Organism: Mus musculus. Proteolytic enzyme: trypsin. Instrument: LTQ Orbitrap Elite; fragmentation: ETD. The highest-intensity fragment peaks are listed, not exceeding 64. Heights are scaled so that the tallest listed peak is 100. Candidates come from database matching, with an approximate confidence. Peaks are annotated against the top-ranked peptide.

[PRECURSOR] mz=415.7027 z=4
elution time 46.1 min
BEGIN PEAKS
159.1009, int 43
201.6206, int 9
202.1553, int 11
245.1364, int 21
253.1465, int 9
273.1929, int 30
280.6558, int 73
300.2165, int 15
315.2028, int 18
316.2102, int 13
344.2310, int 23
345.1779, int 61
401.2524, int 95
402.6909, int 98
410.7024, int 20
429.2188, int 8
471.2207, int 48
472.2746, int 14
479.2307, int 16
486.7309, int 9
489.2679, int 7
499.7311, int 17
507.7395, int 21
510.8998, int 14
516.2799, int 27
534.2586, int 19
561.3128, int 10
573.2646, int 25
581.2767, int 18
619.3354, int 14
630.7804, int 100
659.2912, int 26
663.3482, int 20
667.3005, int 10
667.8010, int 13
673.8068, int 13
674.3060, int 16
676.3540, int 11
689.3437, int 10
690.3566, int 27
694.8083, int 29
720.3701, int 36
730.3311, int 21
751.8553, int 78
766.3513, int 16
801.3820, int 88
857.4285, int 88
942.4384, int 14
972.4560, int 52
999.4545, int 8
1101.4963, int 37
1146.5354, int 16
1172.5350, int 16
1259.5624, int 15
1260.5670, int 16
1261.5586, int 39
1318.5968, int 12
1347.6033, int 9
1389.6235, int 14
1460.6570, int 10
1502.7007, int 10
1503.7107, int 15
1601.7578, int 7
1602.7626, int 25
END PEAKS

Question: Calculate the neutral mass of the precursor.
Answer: Using (m/z − 1.00728) × 4, the mass is 1658.782 Da.

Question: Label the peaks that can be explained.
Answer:
630.7804  z11++
402.6909  z7++
401.2524  c5+
857.4285  c9+
751.8553  c15++
280.6558  z5++
345.1779  z6++
972.4560  c10+
471.2207  z8++
159.1009  z1+
1261.5586  z11+H+
1101.4963  c11+
720.3701  c8+
273.1929  c3+
694.8083  z13++
690.3566  z6+H+
516.2799  c6+
659.2912  z12++
573.2646  z10++
344.2310  c4+
245.1364  z4++
730.3311  z14++
663.3482  c7+
315.2028  z2+
499.7311  z9++
674.3060  c14++ isotope
1260.5670  c13+ isotope
1172.5350  c12+
1146.5354  z10+H+
1503.7107  c15+ isotope
1259.5624  c13+
942.4384  z8+H+
1389.6235  z13+H+
510.8998  z15+++
673.8068  c14++
316.2102  z2+H+
202.1553  c2+
689.3437  z6+
1502.7007  c15+
1460.6570  z14+H+
561.3128  z5+H+
201.6206  z3++
486.7309  c10++
429.2188  c9++
489.2679  z4+

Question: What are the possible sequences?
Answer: LAAAGDFGHDEASSRR (confident)

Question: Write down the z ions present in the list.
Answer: z1, z2, z3, z4, z5, z6, z7, z8, z9, z10, z11, z12, z13, z14 and z15.

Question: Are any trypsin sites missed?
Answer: 1 left uncut: after R15.